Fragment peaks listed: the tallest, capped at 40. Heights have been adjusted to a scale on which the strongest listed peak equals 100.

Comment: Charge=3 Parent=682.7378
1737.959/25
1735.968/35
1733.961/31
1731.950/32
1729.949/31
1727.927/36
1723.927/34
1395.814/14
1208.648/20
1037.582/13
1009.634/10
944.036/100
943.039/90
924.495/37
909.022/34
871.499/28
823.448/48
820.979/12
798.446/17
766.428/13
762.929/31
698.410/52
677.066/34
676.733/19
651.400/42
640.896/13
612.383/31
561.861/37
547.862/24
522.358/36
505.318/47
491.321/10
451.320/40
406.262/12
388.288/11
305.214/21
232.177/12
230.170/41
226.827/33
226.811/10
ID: [TMTpro]-TK[TMTpro]GNLTGDEAK[TMTpro]
P(correct): 0.99
PTMs: a TMTpro tag on the N-terminus, a TMTpro tag on K2 and a TMTpro tag on K11; Precursor mass error: -1.1 ppm; Matched intensity: 49%; Protein: DUF1844 domain-containing protein (Bd2799, Q6MJH8); Residues: 56-66; Organism: Bdellovibrio bacteriovorus; Stretches of unproven order: G3-N4
Ion assignments:
1737.959/25 ?
1735.968/35 ?
1733.961/31 ?
1731.950/32 ?
1729.949/31 ?
1727.927/36 ?
1723.927/34 ?
1395.814/14 b8
1208.648/20 y9
1037.582/13 y7
1009.634/10 b4
944.036/100 ?
943.039/90 ?
924.495/37 y6
909.022/34 ?
871.499/28 ?
823.448/48 y5
820.979/12 y10++
798.446/17 b10++
766.428/13 y4
762.929/31 b9++
698.410/52 b8++
677.066/34 precursor-NH3+++
676.733/19 precursor-H2O+++
651.400/42 y3
640.896/13 b7++
612.383/31 b6++
561.861/37 b5++
547.862/24 ?
522.358/36 y2
505.318/47 b4++
491.321/10 ?
451.320/40 y1
406.262/12 b1
388.288/11 ?
305.214/21 intact tag
232.177/12 ?
230.170/41 ?
226.827/33 ?
226.811/10 ?

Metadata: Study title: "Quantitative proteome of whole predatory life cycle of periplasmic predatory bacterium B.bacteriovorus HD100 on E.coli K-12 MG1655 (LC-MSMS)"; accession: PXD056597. The sample was obtained from Bdellovibrio bacteriovorus HD100. Conditions of this sample: strain: HD100 and K-12 MG1655; material: cell pellet; genotype: wild type; medium: Ca/HEPES buffer. For digestion, trypsin was used. Data acquired on Orbitrap Fusion Lumos.